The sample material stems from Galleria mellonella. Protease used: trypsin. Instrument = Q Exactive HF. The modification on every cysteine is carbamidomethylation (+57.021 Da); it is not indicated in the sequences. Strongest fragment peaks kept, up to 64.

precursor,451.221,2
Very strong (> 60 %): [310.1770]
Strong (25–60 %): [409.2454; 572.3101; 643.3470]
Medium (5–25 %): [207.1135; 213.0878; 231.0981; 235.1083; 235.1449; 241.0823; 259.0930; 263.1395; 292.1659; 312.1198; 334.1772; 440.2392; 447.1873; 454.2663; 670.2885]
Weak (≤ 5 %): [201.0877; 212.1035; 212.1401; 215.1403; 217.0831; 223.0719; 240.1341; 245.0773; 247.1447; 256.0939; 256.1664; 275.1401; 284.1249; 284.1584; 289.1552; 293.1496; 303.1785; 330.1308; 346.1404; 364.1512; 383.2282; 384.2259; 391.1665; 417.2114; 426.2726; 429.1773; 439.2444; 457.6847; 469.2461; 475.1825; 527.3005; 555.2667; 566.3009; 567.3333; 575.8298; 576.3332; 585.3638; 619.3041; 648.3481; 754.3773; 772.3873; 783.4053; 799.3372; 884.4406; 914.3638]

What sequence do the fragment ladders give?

The precursor at m/z 451.221, charge 2+, has a neutral mass of 900.427 Da.

y series, C-terminal residue first, counted from water plus a proton (19.018):
y2 310.1770: +291.1592 = maybe K + Y; order not shown
y3 409.2454: +99.0684 = V
y4 572.3101: +163.0647 = Y
y5 643.3470: +71.0369 = A
y6 772.3873: +129.0403 = E
From the last y ion to the intact peptide (MH+): 129.05 = E

b series, read from the N-terminus, starting from a proton (1.007):
b2 259.0930: +258.0857 = a mass that would fit E + E
b3 330.1308: +71.0378 = A

The steps fix EEAYV<gap 291.1592>, where a mass stands for residues that they leave open.

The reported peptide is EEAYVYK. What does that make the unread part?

YK accounts for the 291.1592 gap (calc. 291.158).
The peptide's calculated mass is 900.423 Da.

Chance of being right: 0.99
Fragment matches: 310.1770 -> y2, 409.2454 -> y3, 572.3101 -> y4, 643.3470 -> y5, 772.3873 -> y6, 259.0930 -> b2, 330.1308 -> b3, 292.1659 -> y2-H2O, 293.1496 -> y2-NH3, 754.3773 -> y6-H2O, 241.0823 -> b2-H2O, 312.1198 -> b3-H2O, 475.1825 -> b4-H2O, 231.0981 -> a2, 201.0877 -> int EA, 207.1135 -> int AY-CO, 235.1083 -> int AY, 235.1449 -> int YV-CO, 263.1395 -> int YV, 334.1772 -> int AYV, 346.1404 -> int EAY-H2O, 364.1512 -> int EAY